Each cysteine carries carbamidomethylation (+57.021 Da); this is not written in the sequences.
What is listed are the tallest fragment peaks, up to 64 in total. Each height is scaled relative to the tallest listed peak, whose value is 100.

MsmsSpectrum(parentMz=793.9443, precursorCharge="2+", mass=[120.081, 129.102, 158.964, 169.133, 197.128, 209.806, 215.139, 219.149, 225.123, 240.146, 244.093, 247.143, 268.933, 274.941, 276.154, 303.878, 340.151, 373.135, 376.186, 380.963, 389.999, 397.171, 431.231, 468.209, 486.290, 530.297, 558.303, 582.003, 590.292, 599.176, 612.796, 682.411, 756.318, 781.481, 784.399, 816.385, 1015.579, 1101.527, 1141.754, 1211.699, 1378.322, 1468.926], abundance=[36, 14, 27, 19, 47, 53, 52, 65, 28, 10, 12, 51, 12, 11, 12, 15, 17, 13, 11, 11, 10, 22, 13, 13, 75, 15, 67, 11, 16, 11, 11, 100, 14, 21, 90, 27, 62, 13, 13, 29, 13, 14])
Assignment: FVEPVSFVPVPLEK, 99%
Molecular formula: C78H119N15O20; Precursor error: -1.0 ppm; Bond coverage: 7 of 13; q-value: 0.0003; Species: Nitrososphaera viennensis; Measured neutral mass: 1585.874 Da
Marked peaks:
120.081 → imm F
129.102 → y1-H2O
219.149 → a2
247.143 → b2
276.154 → y2
376.186 → b3
486.290 → y4
530.297 → PVSFV internal
682.411 → y6
781.481 → y7
1015.579 → y9
1211.699 → y11

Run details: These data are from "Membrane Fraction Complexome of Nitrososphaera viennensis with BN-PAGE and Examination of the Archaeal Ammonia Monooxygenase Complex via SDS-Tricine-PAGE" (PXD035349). Organism(s): Nitrososphaera viennensis EN76. Sample conditions: strain: EN76; material: membrane fraction; medium: freshwater medium with ammonium chloride and pyruvate; setting: continuous bioreactor culture; extract: n-dodecyl-beta-D-maltoside solubilised membrane proteins, gel bands. Digestion: trypsin. Spectra were acquired on Q Exactive HF. Fragment m/z values are singly charged equivalents where a charge could be assigned, and as recorded otherwise.